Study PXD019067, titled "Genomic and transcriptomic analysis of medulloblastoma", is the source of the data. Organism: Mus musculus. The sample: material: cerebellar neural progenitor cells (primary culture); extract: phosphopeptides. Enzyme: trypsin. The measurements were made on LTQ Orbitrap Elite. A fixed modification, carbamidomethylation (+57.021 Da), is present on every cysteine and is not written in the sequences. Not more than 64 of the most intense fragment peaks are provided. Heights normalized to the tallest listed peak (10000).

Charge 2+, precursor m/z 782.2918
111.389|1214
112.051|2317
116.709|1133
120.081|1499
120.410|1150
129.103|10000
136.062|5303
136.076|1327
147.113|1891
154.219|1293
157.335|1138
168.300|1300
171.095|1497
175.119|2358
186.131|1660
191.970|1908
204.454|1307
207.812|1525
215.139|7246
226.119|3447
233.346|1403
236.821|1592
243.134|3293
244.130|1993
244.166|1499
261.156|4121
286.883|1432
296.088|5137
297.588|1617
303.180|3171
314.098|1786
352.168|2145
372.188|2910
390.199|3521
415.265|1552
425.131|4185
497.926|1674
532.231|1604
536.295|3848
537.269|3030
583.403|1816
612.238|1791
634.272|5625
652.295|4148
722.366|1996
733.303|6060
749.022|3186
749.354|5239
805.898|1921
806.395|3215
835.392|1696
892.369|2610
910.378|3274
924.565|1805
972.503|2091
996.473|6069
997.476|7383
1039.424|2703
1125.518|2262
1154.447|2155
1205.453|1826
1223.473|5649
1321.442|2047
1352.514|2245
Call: IES[Phospho]DEEEDFENK [99%]
Mods: phosphorylation on S3; Molecular formula: C61H91N14O32P; Monoisotopic mass: 1562.5661 Da; Precursor mass error: +1.9 ppm; Backbone bonds with an ion: 9 of 11; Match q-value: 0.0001; Source protein: Remodeling and spacing factor 1 (Rsf1, E9PWW9); Residues: 1345-1356; Observed mass: 1562.569 Da
Labelled peaks: 147.113 -> y1 | 261.156 -> y2 | 390.199 -> y3 | 537.269 -> y4 | 652.295 -> y5 | 910.378 -> y7 | 1039.424 -> y8 | 1154.447 -> y9 | 1321.442 -> y10 | 243.134 -> b2 | 129.103 -> y1-H2O | 244.130 -> y2-NH3 | 372.188 -> y3-H2O | 892.369 -> y7-H2O | 1223.473 -> y10-H3PO4 | 612.238 -> y10-H3PO4^2 | 1352.514 -> y11-H3PO4 | 1205.453 -> b10-H3PO4 | 215.139 -> a2 | 733.303 -> prec-H3PO4^2 | 120.081 -> imm(F)